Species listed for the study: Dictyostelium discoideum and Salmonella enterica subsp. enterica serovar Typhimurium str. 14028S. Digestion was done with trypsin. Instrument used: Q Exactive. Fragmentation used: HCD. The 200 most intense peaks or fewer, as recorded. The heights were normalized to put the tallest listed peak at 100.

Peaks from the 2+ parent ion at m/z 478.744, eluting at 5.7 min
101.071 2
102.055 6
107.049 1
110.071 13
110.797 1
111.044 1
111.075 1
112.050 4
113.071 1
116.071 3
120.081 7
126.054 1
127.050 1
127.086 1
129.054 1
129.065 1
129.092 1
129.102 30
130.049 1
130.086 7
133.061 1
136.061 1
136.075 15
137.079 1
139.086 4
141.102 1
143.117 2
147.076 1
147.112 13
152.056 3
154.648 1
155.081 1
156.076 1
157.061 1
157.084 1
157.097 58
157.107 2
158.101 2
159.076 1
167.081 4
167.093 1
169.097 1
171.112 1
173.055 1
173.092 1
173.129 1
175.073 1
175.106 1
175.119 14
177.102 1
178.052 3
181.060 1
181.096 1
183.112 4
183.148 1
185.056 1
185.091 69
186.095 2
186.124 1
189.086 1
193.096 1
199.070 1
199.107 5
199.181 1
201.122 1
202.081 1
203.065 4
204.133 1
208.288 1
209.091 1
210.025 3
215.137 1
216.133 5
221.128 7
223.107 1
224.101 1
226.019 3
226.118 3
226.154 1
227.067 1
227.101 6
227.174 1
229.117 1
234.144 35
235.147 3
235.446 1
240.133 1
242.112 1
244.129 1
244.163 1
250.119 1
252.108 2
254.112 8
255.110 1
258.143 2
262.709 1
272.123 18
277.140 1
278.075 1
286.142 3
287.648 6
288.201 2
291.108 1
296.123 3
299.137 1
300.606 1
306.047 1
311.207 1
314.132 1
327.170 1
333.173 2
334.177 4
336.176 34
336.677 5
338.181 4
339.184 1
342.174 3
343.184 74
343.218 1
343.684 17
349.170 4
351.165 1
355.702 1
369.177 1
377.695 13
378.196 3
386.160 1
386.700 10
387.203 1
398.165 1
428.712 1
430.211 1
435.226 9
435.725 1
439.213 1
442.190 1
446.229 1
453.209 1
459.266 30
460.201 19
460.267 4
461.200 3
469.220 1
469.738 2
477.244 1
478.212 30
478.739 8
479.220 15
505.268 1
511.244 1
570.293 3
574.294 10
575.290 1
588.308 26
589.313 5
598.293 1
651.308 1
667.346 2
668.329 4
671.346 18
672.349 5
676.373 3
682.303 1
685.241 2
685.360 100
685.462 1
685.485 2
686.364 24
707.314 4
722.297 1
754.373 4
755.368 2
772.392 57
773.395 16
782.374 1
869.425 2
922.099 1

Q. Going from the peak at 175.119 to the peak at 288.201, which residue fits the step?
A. The separation is 113.082, consistent with leucine or isoleucine (L/I) at residue mass 113.084.

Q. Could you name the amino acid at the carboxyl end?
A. R, arginine.

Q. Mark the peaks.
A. 175.119 (y1) | 288.201 (y2) | 459.266 (y4) | 588.308 (y5) | 685.360 (y6) | 343.184 (y6^2) | 772.392 (y7) | 386.700 (y7^2) | 435.226 (y8^2) | 185.091 (b2) | 272.123 (b3) | 369.177 (b4) | 157.107 (y1-H2O) | 570.293 (y5-H2O) | 286.142 (y5-NH3^2) | 667.346 (y6-H2O) | 668.329 (y6-NH3) | 334.177 (y6-H2O^2) | 377.695 (y7-H2O^2) | 167.081 (b2-H2O) | 254.112 (b3-H2O) | 351.165 (b4-H2O) | 157.097 (a2) | 244.129 (a3) | 469.738 (parent-H2O^2) | 478.739 (parent^2) | 199.107 (internal PE-CO) | 209.091 (internal PE-H2O) | 227.101 (internal PE) | 296.123 (internal SPE-H2O) | 314.132 (internal SPE) | 398.165 (internal PEGN) | 102.055 (imm E) | 158.101 (a2 13C) | 186.095 (b2 13C) | 343.684 (y6^2 13C) | 378.196 (y7-H2O^2 13C) | 387.203 (y7^2 13C) | 435.725 (y8^2 13C) | 460.267 (y4 13C) | 589.313 (y5 13C) | 686.364 (y6 13C) | 773.395 (y7 13C)

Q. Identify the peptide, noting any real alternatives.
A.
1. SPSPEGNIR - 0.99

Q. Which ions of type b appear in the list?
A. b2, b3 and b4.